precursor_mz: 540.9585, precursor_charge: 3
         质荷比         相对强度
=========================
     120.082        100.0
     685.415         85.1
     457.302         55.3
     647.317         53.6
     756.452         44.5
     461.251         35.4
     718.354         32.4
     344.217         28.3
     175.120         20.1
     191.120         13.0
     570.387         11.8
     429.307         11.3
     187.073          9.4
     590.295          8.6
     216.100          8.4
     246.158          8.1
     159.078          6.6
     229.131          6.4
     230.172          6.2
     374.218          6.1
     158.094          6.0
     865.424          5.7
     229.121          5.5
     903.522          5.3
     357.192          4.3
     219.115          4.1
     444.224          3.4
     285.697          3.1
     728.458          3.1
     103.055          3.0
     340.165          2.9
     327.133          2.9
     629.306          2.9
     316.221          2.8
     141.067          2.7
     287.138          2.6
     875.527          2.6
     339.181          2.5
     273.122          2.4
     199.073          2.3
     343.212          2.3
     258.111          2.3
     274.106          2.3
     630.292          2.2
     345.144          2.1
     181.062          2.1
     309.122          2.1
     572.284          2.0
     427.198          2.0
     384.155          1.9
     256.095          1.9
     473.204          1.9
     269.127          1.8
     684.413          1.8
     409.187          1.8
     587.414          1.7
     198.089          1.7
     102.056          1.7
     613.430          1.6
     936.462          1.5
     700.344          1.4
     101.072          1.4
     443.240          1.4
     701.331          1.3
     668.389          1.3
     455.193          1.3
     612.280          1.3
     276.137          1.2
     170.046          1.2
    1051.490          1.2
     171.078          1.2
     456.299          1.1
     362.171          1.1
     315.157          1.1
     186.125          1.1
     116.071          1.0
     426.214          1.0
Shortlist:
* [+229.1629]-NLLDAFAGESQAR - high
Chemical formula: C67[13C]4H114N19[15N]O23
Precursor mass error: +4.1 ppm
Cleavages seen: 12 of 12
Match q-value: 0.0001
Source protein: Rubrerythrin (Dhaf_2235, B8FSQ7)
Position in protein: 226-238
Order taken from the database: none
Peak assignments: {"immonium Q": 101.072, "immonium E": 102.056, "immonium F": 120.082, "y1-NH3": 158.094, "internal DA-CO": 159.078, "y1": 175.120, "internal DA": 187.073, "internal AF-CO": 191.120, "internal SQ-H2O": 198.089, "internal SQ": 216.100, "internal AF": 219.115, "internal LD": 229.121, "y2-NH3": 229.131, "intact tag": 230.172, "y2": 246.158, "internal GES-H2O": 256.095, "internal AGE": 258.111, "internal GES": 274.106, "internal FAG": 276.137, "y5-NH3^2": 287.138, "y6-H2O^2": 315.157, "a1": 316.221, "internal ESQ-H2O": 327.133, "b1": 344.217, "internal ESQ": 345.144, "y3-NH3": 357.192, "y3": 374.218, "a2": 429.307, "y4-H2O": 443.240, "y4-NH3": 444.224, "b2": 457.302, "y4": 461.251, "b3": 570.387, "y5-H2O": 572.284, "y5": 590.295, "y6-H2O": 629.306, "y6-NH3": 630.292, "y6": 647.317, "b4-NH3": 668.389, "b4": 685.415, "y7-H2O": 700.344, "y7-NH3": 701.331, "y7": 718.354, "a5": 728.458, "b5": 756.452, "y8": 865.424, "a6": 875.527, "b6": 903.522, "y9": 936.462, "y10": 1051.490}

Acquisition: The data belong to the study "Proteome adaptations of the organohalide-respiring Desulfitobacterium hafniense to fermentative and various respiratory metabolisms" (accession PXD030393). Source organism: Desulfitobacterium hafniense DCB-2. Enzyme: trypsin. Spectra were recorded on Orbitrap Fusion Lumos using HCD fragmentation.